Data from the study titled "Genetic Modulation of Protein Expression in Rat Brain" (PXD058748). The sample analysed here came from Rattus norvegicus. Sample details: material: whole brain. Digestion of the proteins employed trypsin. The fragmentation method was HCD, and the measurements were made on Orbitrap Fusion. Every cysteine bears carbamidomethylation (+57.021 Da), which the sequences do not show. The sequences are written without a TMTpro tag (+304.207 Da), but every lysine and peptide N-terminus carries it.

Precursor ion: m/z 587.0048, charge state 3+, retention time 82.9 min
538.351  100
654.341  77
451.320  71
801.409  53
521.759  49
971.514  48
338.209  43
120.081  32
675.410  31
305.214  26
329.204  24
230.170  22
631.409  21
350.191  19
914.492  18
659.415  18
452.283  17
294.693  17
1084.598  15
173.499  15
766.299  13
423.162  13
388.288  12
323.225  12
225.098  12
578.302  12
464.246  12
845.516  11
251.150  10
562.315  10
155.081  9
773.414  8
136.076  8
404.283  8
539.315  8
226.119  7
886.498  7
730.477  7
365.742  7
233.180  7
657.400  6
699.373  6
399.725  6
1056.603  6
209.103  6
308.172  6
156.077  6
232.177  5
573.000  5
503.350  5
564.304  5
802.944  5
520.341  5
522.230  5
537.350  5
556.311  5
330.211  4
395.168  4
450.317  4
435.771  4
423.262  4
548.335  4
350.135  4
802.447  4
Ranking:
1. FSDFLGLHSK (confidence 99%)
Monoisotopic mass: 1757.9962 Da
Precursor error: -2.0 ppm
Share of listed intensity explained: 63%
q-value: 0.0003
Residues the ladder does not order: none
Ion assignments:
ion	m/z
immonium F	120.081
int. HS	225.098
int. LH	251.150
intact tag	305.214
int. GLH	308.172
y3-H2O++	329.204
y3++	338.209
int. SDF	350.135
y5++	423.262
y1	451.320
b1	452.283
y2-H2O	520.341
y2	538.351
b2	539.315
b3	654.341
y3-H2O	657.400
y3	675.410
a4	773.414
b4	801.409
y5	845.516
a5	886.498
b5	914.492
b6	971.514
a7	1056.603
b7	1084.598